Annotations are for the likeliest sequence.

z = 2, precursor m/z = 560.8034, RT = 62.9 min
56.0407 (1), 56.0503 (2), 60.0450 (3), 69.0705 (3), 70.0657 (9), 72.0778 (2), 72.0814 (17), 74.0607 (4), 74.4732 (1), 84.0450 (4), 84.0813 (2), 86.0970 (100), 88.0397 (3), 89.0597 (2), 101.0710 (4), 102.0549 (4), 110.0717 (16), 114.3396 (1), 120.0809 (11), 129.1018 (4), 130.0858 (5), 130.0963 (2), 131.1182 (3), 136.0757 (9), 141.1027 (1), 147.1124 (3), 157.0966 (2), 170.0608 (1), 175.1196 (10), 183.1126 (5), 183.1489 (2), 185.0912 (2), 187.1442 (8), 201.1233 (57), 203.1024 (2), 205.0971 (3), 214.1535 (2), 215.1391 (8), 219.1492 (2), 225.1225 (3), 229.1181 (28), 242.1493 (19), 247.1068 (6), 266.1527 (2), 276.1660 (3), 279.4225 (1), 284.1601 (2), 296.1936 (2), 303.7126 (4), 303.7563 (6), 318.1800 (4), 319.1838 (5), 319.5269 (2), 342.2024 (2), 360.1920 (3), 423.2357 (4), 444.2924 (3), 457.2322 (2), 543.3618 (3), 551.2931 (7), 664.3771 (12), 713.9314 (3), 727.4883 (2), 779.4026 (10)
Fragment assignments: Imm-T 74.06, Imm-Q-NH3 84.05, Imm-L/I 86.10, a1 88.04, Imm-Q 101.07, Imm-F 120.08, y1 175.12, a2 201.12, int IQ-CO 214.15, b2 229.12, int IQ 242.15, y2 276.17, b3 342.20, y3 423.24, b4 457.23, y4 551.29, y5 664.38, y6 779.40
First choice: DLIDIQFTR 99%
Modifications: none | Molecular formula: C50H81N13O16 | Monoisotopic mass: 1119.5924 Da | Explained intensity: 61% | Backbone bonds with an ion: 7 of 8 | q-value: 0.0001 | Organism: Fructobacillus tropaeoli | Order not fixed by the main ion series: D1-L2

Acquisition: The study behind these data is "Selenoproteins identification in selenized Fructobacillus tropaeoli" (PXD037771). The sample was prepared from Fructobacillus tropaeoli. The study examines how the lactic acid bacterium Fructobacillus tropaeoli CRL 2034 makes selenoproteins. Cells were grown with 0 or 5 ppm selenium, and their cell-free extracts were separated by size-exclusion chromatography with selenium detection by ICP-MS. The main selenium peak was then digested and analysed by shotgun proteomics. Sample details: strain: CRL 2034; material: cell-free extract; medium: MRSf; time: 24 h growth; extract: size-exclusion chromatography selenium peak fraction, trypsin digest. Proteolysis was carried out with trypsin. Instrument: Q Exactive HF; fragmentation: HCD.